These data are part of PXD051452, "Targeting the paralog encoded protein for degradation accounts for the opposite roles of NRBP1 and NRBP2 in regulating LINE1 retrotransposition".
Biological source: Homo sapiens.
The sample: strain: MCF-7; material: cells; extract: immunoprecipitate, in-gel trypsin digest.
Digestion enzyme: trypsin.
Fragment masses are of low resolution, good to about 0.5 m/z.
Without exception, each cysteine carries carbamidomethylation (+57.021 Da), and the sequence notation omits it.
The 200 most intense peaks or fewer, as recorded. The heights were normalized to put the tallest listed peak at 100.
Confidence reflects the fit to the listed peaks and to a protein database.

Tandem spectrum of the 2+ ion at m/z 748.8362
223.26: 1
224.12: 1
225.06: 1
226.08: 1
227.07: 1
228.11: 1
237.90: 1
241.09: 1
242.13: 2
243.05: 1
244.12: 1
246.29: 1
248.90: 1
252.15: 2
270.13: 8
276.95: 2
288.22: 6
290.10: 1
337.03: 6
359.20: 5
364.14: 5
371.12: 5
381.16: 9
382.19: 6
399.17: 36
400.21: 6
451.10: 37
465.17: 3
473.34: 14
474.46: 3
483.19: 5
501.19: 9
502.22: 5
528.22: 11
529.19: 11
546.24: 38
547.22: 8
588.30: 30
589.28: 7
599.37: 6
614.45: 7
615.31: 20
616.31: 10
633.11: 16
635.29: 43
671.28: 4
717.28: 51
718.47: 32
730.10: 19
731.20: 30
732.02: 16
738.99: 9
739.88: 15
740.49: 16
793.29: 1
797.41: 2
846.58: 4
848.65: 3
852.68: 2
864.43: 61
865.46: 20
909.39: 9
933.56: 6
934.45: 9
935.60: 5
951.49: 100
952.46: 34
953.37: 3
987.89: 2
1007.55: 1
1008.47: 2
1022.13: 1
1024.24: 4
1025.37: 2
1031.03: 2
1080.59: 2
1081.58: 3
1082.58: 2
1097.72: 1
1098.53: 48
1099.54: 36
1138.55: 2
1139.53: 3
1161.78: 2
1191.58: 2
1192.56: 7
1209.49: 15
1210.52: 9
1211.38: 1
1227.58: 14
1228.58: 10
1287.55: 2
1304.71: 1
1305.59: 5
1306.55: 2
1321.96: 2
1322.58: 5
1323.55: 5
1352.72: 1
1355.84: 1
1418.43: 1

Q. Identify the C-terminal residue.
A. R, that is, arginine.

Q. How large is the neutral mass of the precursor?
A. The value is 1495.658 Da, the product of (m/z − 1.00728) and 2.

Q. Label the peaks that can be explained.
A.
- y2 +IR, 288.22
- y4 +NA, 473.34
- y5 +D, 588.30
- y6 +E, 717.28
- y7 +F, 864.43
- y8 +S, 951.49
- y9 +F, 1098.53
- y10 +E, 1227.58
- y10++, 614.45
- y11++ +N, 671.28
- b2 +(+26.02)-EN, 270.13
- b3 +E, 399.17
- b4 +F, 546.24
- b5 +S, 633.11
- b7 +FE, 909.39
- b10 +DNA, 1209.49
- b11 +I, 1322.58
- y8-H2O, 933.56
- y8-NH3, 934.45
- y9-NH3, 1081.58
- b3-H2O, 381.16
- b4-H2O, 528.22
- b4-NH3, 529.19
- b5-H2O, 615.31
- b10-H2O, 1191.58
- b10-NH3, 1192.56
- b11-NH3, 1305.59
- a2, 242.13
- a3, 371.12
- p-H2O++, 739.88
- b3 isotope, 400.21
- y4 isotope, 474.46
- b4 isotope, 547.22
- y5 isotope, 589.28
- y7 isotope, 865.46
- y8-NH3 isotope, 935.60
- y8 isotope, 952.46
- y9-NH3 isotope, 1082.58
- y9 isotope, 1099.54
- y10 isotope, 1228.58
- b11-NH3 isotope, 1306.55

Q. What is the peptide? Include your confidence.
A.
1. (+26.02)-ENEFSFEDNAIR - good, 85%
2. other - speculative, 15%